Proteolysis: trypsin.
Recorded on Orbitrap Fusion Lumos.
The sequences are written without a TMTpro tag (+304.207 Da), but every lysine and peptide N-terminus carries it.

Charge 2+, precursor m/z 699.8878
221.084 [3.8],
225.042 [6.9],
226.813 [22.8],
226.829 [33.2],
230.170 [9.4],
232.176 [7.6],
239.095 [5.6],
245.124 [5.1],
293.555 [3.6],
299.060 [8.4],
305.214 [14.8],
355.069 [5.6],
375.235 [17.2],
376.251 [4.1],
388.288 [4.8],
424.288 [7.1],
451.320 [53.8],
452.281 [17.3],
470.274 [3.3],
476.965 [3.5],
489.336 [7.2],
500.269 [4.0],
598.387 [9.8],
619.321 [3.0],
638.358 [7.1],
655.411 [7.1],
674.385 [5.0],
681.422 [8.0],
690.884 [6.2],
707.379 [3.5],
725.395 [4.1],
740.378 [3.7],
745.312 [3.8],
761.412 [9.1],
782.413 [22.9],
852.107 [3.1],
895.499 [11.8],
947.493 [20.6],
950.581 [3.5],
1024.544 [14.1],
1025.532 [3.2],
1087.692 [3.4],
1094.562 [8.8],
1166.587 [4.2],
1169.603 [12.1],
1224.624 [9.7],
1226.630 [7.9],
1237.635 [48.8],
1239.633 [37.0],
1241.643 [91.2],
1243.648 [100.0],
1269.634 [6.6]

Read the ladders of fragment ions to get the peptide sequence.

The precursor sits at m/z 699.8878 with charge 2+, so the neutral mass is 1397.761 Da.

y ions: C-terminus first, starting mass water plus a proton (19.018):
y(n) 375.235: +356.217 = a gap (residues unknown)
y(n) 674.385: +299.150 = a mass that would fit L/I + W
y(n) 761.412: +87.027 = S
y(n) 947.493: +186.081 = W
Final y -> MH+: 451.28 = F with the terminal +304.21

b-ion series, N-terminus onward, starting at 1.007 (a proton):
b1 452.281: +451.274 = F with the terminal +304.21
b2 638.358: +186.077 = W
b3 725.395: +87.037 = S
b4 782.413: +57.018 = G
b5 895.499: +113.086 = L/I
b6 1024.544: +129.045 = E
Subtract the last b ion from the whole peptide (MH+, less water): 356.21 = a gap (residues unknown)

Partial sequence: FWSGLE<356.217>. Each L may be isoleucine.

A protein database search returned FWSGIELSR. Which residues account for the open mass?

356.217: LSR, 356.217 by calculation
Whole peptide: calculated 1397.763 Da, measured 1397.761.

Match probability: 99%
Peak labels: 782.413 = b4, 947.493 = y8, 452.281 = b1, 375.235 = y3, 305.214 = cleaved tag, 1024.544 = b6, 895.499 = b5, 761.412 = y7, 424.288 = a1, 638.358 = b2, 690.884 = precursor-H2O^2, 245.124 = y2-NH3, 674.385 = y6, 725.395 = b3, 707.379 = b3-H2O